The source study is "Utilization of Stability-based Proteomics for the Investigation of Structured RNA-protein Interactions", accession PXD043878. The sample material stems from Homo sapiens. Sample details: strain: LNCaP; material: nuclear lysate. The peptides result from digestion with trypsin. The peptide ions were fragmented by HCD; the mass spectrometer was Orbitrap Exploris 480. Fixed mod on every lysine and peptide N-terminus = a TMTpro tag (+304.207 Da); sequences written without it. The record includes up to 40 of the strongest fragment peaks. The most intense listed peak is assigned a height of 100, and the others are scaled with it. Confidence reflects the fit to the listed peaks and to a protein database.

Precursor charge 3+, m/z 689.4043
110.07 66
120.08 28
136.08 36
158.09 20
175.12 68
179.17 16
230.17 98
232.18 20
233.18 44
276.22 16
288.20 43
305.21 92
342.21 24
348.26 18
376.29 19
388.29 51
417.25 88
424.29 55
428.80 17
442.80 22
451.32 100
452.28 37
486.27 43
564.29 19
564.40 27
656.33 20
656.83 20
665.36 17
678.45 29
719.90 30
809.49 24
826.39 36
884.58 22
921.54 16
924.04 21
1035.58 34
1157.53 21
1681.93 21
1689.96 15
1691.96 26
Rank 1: FKM(+15.99)PEMNIK 99%
Elemental formula: C75[13C]21H159N15[15N]6O23S2; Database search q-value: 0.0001; From protein: Neuroblast differentiation-associated protein AHNAK (AHNAK, Q09666); Organism: Homo sapiens
Annotated peaks:
120.08: F immonium
305.21: whole tag
424.29: a(1)
442.80: b(2)^2+
451.32: y(1)
452.28: b(1)
564.40: y(2)
678.45: y(3)
809.49: y(4)
884.58: b(2)
1035.58: y(6)